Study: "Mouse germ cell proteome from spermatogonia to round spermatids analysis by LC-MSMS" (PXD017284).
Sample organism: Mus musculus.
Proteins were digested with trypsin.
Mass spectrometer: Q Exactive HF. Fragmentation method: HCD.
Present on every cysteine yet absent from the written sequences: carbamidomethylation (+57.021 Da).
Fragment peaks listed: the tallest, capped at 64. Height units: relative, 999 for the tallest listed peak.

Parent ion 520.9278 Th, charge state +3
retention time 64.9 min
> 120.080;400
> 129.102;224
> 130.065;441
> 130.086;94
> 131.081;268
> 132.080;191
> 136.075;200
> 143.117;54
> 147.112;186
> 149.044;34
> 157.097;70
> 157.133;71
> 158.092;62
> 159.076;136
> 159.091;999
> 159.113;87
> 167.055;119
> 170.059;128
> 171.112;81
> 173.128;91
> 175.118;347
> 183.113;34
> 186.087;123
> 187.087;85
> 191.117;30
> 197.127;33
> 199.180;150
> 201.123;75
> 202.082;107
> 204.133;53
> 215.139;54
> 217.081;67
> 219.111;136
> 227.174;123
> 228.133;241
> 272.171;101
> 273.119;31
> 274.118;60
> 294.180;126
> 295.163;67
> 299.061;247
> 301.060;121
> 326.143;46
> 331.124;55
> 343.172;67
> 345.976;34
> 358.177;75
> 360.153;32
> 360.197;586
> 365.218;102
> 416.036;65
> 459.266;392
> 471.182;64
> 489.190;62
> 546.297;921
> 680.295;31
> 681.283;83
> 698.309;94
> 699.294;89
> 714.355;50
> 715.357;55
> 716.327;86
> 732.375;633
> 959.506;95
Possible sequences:
1. SANSELGGIWSVGQR | confident
Bonds covered: 11 of 14 | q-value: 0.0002 | Protein: COP9 signalosome complex subunit 8 (Cops8, Q8VBV7) | Residues: 66-80 | Protein's organism: Mus musculus | Precursor neutral mass: 1559.762 Da
Peak assignments: 129.102 (VG-CO internal) | 131.081 (a2) | 143.117 (LG-CO internal) | 157.097 (VG internal) | 158.092 (y1-NH3) | 159.076 (b2) | 159.091 (imm W) | 171.112 (LG internal) | 175.118 (y1) | 186.087 (AN internal) | 202.082 (NS internal) | 217.081 (SE internal) | 228.133 (LGG internal) | 273.119 (b3) | 274.118 (WS internal) | 331.124 (NSE internal) | 343.172 (y3-NH3) | 358.177 (y6-NH3^2+) | 360.153 (b4) | 360.197 (y3) | 459.266 (y4) | 471.182 (b5-H2O) | 489.190 (b5) | 546.297 (y5) | 698.309 (b8-H2O) | 699.294 (b8-NH3) | 714.355 (y6-H2O) | 715.357 (y6-NH3) | 716.327 (b8) | 732.375 (y6) | 959.506 (y9)